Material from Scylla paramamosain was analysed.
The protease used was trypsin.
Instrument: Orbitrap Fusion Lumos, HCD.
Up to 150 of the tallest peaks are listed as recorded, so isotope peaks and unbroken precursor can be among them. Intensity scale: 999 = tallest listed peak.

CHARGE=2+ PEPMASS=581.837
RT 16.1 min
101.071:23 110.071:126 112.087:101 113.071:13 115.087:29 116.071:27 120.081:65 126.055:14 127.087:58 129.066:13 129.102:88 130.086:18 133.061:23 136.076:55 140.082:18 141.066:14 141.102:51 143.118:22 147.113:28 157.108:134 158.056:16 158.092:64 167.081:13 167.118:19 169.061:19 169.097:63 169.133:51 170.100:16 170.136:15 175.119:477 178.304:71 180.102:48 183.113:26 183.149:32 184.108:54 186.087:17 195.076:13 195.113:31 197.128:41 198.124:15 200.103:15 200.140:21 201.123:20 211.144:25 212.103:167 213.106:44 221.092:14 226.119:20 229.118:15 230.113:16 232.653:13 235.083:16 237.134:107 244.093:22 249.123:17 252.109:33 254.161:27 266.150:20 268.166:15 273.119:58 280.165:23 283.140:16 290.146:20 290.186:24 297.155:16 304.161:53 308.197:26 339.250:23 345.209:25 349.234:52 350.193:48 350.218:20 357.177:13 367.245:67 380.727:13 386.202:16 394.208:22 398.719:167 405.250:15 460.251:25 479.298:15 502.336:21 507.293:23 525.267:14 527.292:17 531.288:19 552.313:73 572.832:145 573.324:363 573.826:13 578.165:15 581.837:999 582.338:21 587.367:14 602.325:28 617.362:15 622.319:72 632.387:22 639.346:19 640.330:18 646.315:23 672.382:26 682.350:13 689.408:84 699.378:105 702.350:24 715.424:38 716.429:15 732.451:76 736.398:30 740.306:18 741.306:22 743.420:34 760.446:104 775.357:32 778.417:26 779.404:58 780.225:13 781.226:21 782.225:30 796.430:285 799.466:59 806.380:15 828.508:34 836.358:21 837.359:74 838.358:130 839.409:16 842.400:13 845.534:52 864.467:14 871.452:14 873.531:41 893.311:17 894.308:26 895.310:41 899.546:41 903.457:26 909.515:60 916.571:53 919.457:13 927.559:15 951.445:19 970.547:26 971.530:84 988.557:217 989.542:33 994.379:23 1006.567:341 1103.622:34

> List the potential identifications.
RPLPPAGALDR
Estimated probability: 99%
Competing matches: none

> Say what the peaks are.
581.837,p^2
175.119,y1
573.324,p-NH3^2
1006.567,y10
796.430,y8
988.557,b10
398.719,y8^2
572.832,p-H2O^2
157.108,y1-H2O
237.134,b2-NH3
699.378,y7
760.446,b8
112.087,imm. R-NH3
971.530,b10-NH3
689.408,b7
732.451,a8
367.245,b3
158.092,y1-NH3
169.097,internal PA
909.515,y9
779.404,y8-NH3
273.119,y2-NH3
845.534,a9
349.234,b3-H2O
141.102,internal PA-CO
350.193,y7^2
873.531,b9
743.420,b8-NH3
989.542,y10-NH3
183.149,internal PL-CO
195.113,internal PP
602.325,y6
254.161,b2
308.197,internal PLP
970.547,b10-H2O
778.417,y8-H2O
672.382,b7-NH3
211.144,internal PL
345.209,b7^2
101.071,internal AG-CO
339.250,a3
507.293,internal PPAGAL
394.208,internal PPAGA
632.387,b6
582.338,p^2 isotope
201.123,internal LD-CO
226.119,internal PAG
290.146,y2
266.150,y5^2
350.218,b3-NH3
531.288,y5
167.118,internal PP-CO
170.100,internal PA isotope
386.202,y3-NH3
297.155,internal PAGA
229.118,internal LD
200.103,internal AGA
405.250,internal PLPP
525.267,internal PAGALD
380.727,b8^2
357.177,internal GALD
573.826,p-NH3^2 isotope
682.350,y7-NH3
129.066,internal AG

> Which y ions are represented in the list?
y1, y2, y5, y6, y7, y8, y9 and y10.

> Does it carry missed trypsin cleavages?
No.